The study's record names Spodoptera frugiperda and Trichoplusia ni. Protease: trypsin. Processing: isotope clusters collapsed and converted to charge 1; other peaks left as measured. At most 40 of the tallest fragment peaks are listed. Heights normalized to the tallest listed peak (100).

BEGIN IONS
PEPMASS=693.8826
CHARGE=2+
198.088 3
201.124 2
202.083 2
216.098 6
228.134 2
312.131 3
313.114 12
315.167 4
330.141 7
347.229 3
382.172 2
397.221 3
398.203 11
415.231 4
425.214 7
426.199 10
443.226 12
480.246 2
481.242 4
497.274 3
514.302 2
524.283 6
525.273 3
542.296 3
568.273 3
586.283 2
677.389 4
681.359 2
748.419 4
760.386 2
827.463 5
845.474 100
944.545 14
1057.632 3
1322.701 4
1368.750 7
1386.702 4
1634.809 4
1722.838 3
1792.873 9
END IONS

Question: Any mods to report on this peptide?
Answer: The answer is no.

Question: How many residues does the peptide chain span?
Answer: 14 residues.

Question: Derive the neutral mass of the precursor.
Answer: The value is 1385.751 Da, the product of (m/z − 1.00728) and 2.

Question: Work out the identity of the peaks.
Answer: 347.229 [y3], 677.389 [y7], 748.419 [y8], 845.474 [y9], 944.545 [y10], 1057.632 [y11], 216.098 [b2], 330.141 [b3], 443.226 [b4], 542.296 [b5], 827.463 [y9-H2O], 198.088 [b2-H2O], 312.131 [b3-H2O], 313.114 [b3-NH3], 425.214 [b4-H2O], 426.199 [b4-NH3], 524.283 [b5-H2O], 525.273 [b5-NH3], 415.231 [a4], 514.302 [a5], 201.124 [int SL], 202.083 [int SN], 228.134 [int NL], 315.167 [int SNL]

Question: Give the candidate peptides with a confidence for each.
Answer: QSNLVPAGSSVSLK
How sure: firm

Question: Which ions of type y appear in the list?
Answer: y3, y7, y8, y9, y10 and y11.